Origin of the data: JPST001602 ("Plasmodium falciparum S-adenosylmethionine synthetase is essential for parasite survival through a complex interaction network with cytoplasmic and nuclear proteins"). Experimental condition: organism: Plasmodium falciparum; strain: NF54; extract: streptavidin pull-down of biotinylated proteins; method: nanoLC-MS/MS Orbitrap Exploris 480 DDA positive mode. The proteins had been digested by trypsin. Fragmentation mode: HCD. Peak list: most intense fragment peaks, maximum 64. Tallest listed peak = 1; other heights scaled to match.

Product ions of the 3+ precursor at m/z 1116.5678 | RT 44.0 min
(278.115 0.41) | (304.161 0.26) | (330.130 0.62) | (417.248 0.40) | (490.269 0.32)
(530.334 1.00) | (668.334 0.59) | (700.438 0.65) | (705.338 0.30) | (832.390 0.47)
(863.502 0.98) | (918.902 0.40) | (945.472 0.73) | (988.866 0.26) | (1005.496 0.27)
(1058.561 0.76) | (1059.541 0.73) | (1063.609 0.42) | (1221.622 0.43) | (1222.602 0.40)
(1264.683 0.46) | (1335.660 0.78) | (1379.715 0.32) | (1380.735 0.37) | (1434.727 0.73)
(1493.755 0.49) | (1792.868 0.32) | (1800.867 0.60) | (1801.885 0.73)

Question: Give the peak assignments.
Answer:
278.12 → int. YN
304.16 → y2
417.25 → y3
490.27 → int. IYNV
530.33 → y4
668.33 → b11^2+
700.44 → y6
832.39 → b7
863.50 → y7
945.47 → b8
1058.56 → b9
1063.61 → y9
1221.62 → b10
1264.68 → y11
1335.66 → b11
1379.72 → y12
1434.73 → b12
1493.76 → y13
1800.87 → y16
1801.89 → y16 isotope

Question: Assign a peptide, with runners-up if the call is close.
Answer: ITTYHSEIIYNVLGSYNDSNSLYGILLER (very high, 99%)

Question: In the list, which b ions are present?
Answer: b7, b8, b9, b10, b11 and b12.

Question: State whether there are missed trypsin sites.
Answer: None.